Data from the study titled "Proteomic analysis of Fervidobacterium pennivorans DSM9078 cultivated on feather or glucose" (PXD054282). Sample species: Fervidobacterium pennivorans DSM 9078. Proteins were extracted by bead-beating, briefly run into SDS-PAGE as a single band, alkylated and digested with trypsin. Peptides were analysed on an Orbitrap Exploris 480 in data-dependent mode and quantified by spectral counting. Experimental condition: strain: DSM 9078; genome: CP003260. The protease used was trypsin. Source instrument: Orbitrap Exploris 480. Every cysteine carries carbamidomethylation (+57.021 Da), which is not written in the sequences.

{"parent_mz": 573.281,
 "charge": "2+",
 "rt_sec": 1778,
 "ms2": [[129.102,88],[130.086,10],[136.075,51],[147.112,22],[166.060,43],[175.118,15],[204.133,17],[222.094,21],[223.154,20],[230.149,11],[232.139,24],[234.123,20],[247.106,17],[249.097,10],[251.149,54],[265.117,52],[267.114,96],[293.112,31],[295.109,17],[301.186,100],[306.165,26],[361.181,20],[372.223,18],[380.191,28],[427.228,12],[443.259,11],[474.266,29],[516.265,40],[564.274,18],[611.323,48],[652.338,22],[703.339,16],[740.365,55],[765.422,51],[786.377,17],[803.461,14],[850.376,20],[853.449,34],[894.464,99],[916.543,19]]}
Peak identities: 175.118 y1, 232.139 y2, 361.181 y3, 474.266 y4, 611.323 y5, 306.165 y5++, 740.365 y6, 853.449 y7, 427.228 y7++, 293.112 b2, 265.117 a2, 564.274 p-H2O++, 380.191 int. IEH, 136.075 Imm-Y
Possible sequences:
1. EYIEHIEGR	0.99
PTMs: none
Chemical formula: C50H76N14O17
Calculated monoisotopic mass: 1144.5513 Da
Bonds covered: 7 of 8
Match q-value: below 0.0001
From protein: NADH:ubiquinone oxidoreductase, NADH-binding (51 kD) subunit (Ferpe_0861, H9UBT2)
Position in protein: 558-566
Neutral mass: 1144.547 Da
Residues the ladder does not order: E1-Y2